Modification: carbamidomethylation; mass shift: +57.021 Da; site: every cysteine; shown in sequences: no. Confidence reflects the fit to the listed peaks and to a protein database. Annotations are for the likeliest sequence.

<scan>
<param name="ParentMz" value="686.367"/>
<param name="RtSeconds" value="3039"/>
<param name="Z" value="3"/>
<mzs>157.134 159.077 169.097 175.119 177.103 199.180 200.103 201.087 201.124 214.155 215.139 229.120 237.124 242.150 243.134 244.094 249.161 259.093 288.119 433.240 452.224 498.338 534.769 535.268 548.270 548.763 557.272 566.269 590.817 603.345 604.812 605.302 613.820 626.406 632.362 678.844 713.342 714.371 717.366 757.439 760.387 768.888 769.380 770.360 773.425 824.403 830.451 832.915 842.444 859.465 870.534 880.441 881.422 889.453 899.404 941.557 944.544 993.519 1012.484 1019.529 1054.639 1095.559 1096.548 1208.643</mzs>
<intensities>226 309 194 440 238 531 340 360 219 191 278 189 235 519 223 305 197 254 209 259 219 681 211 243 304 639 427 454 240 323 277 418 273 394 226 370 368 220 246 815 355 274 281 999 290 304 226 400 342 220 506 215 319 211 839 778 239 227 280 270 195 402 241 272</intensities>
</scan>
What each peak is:
ion	m/z
y1 +R	175.119
y4 +PIL	498.338
y5 +Q	626.406
y6 +M	757.439
y7 +I	870.534
y8 +A	941.557
y9 +I	1054.639
b2 +SA	159.077
b3 +E	288.119
y11-17^2	603.345
Matches:
* SAEEVTMSPAIAIMQPILR (secure)
Modifications: none
Monoisotopic mass: 2056.0697 Da
Backbone bonds with an ion: 9 of 18
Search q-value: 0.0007
Species: Homo sapiens
Observed mass: 2056.079 Da
Stretches of unproven order: S1-A2, E4-A10, P16-L18

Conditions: Sample from Homo sapiens. Sample details: strain: HEK293T; material: cells; genotype: overexpression of GFP-USF2; treatment: GFP-Trap pull-down (bait GFP-USF2); extract: GFP-Trap eluate. The enzyme used for digestion was trypsin. Mass spectrometer: Orbitrap Exploris 240. Fragmentation method: HCD.